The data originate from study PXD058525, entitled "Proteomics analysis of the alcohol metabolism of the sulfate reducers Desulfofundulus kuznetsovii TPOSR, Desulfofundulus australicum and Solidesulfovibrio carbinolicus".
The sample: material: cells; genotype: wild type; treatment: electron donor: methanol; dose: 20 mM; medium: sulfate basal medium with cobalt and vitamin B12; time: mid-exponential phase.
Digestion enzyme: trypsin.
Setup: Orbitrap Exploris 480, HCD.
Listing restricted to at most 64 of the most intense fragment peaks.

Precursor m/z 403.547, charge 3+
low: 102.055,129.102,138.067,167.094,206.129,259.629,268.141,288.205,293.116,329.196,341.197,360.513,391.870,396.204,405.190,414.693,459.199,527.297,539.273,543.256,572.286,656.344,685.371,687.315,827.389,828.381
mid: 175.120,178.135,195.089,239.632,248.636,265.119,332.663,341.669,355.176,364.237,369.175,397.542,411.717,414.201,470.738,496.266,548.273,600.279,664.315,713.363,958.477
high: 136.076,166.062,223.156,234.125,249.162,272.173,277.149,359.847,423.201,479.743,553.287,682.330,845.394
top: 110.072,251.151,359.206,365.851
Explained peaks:
175.120 y1
272.173 y2
359.206 y3
496.266 y4
248.636 y4 2+
553.287 y5
277.149 y5 2+
682.330 y6
341.669 y6 2+
845.394 y7
423.201 y7 2+
958.477 y8
479.743 y8 2+
548.273 y9 2+
365.851 y9 3+
251.151 b2
364.237 b3
527.297 b4
656.344 b5
713.363 b6
341.197 y3-H2O
239.632 y4-H2O 2+
268.141 y5-H2O 2+
664.315 y6-H2O
332.663 y6-H2O 2+
827.389 y7-H2O
470.738 y8-H2O 2+
539.273 y9-H2O 2+
223.156 a2
685.371 a6
397.542 prec-H2O 3+
167.094 internal GH-CO
195.089 internal GH
265.119 internal YE-CO
293.116 internal YE
543.256 internal HLYE
102.055 imm E
110.072 imm H
136.076 imm Y
Rank 1: LHLYEGHSPR - very high
PTMs: none; Calculated monoisotopic mass: 1207.6098 Da; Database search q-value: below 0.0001; Protein: Purine nucleoside phosphorylase (C3Y92_14730, A0A4P6HMJ1)